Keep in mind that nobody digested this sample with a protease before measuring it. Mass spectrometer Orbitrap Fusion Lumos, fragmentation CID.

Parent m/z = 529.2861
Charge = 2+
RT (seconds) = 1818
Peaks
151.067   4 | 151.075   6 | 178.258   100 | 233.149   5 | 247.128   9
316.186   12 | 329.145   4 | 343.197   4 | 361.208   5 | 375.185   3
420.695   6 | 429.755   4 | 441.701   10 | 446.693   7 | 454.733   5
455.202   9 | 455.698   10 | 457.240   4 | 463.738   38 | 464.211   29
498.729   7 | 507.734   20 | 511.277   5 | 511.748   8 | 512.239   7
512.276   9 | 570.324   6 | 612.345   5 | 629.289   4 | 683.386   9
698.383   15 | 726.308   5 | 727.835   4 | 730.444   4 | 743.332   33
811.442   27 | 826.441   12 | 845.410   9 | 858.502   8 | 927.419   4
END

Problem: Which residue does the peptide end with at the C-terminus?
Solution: L/I (leucine or isoleucine).

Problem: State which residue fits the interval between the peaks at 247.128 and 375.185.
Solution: Observed 128.057, residue mass 128.059, matched to glutamine (Q).

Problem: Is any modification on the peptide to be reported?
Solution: No.

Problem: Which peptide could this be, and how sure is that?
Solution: LVRQDAQDL 99%

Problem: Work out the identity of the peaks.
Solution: 247.128 y2; 375.185 y3; 845.410 y7; 612.345 b5; 683.386 b6; 811.442 b7; 463.738 b8^2; 454.733 b8-H2O^2
Probably co-isolated: AEQKLQQTL (2+), giving 233.149 y2; 329.145 b3; 361.208 y3; 457.240 b4; 570.324 b5; 698.383 b6; 730.444 y6; 826.441 b7; 858.502 y7